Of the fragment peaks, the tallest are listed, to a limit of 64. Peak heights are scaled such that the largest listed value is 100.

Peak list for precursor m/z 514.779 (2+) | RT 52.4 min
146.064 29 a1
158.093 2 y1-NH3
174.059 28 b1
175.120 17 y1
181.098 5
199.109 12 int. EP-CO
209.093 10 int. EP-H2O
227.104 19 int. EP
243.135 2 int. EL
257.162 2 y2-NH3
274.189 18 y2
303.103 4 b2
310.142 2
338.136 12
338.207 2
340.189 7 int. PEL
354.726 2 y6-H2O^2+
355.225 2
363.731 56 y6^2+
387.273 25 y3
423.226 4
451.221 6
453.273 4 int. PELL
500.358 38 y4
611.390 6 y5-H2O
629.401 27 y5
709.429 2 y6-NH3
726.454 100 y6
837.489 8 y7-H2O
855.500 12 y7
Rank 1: [Acetyl]-MEPELLVR
ID confidence: 99%
Formula: C45H77N11O14S
Calculated monoisotopic mass: 1027.5372 Da
Bonds covered: 7 of 7
Organism: Homo sapiens
Order taken from the database: none

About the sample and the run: The biological material was derived from Homo sapiens. Peptides were produced with trypsin as the protease. The experiment used HCD for fragmentation.